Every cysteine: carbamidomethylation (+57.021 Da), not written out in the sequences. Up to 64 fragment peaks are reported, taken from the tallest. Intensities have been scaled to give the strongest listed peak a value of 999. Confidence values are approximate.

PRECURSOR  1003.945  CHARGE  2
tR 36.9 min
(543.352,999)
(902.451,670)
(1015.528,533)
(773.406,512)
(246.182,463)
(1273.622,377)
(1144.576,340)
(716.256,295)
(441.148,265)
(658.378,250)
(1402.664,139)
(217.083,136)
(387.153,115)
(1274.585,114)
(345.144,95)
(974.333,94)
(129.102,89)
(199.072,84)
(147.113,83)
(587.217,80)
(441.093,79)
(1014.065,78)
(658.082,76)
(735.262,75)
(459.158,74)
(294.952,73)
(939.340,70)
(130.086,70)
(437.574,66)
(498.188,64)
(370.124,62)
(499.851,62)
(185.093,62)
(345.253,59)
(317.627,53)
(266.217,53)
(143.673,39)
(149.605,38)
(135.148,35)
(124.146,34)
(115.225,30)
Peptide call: EMSEQEEELEDDPTVVK
Probability correct: 95%
Elemental formula: C82H131N19O37S
Species: Homo sapiens
Neutral mass: 2005.875 Da
Peak annotations:
129.102 → y1-H2O
130.086 → y1-NH3
147.113 → y1
199.072 → internal SE-H2O
217.083 → internal SE
246.182 → y2
345.144 → internal SEQ
345.253 → y3
387.153 → internal EQE
459.158 → b4-H2O
543.352 → y5
587.217 → b5-H2O
658.378 → y6
716.256 → b6-H2O
773.406 → y7
902.451 → y8
1015.528 → y9
1144.576 → y10
1273.622 → y11
1402.664 → y12

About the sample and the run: The biological source of the sample is Homo sapiens. Ion dissociation was performed by HCD.